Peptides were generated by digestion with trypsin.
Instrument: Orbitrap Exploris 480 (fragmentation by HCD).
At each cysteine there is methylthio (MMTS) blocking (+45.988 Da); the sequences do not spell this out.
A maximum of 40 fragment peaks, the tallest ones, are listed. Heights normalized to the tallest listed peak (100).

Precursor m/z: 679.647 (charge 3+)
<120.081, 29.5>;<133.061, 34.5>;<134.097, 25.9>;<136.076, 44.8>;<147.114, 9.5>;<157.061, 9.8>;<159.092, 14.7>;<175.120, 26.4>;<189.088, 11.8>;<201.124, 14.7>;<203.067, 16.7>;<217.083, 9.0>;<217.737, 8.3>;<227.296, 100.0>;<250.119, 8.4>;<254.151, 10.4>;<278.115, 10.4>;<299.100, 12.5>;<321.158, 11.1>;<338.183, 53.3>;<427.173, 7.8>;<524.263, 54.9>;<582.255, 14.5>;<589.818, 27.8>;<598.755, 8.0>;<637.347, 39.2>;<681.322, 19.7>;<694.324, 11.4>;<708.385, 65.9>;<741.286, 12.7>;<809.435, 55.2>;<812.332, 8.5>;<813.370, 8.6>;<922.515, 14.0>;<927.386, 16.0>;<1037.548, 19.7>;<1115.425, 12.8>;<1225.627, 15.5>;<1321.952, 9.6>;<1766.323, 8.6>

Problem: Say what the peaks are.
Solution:
y1+ +R 175.120
y2+ +Y 338.183
y3+ +W 524.263
y4+ +L 637.347
y5+ +A 708.385
y6+ +T 809.435
y7+ +L 922.515
y8+ +D 1037.548
y10+ +ST 1225.627
b2+ +SD 203.067
b7+ 741.286
b8+ +A 812.332
b11+ +STD 1115.425
y2-NH3+ 321.158
b4-H2O+ 299.100
int. ST 189.088
int. TD 217.083
int. NY-CO 250.119
int. NY 278.115
imm F 120.081
imm Y 136.076
imm W 159.092

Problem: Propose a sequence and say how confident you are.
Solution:
- SDGGFNYASTDLTALWYR - near certain, 99%

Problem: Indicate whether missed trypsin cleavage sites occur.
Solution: None.

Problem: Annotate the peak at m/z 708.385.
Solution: The peak at m/z 708.385 belongs to y5+, i.e. the last 5 residues (ALWYR), charge 1+.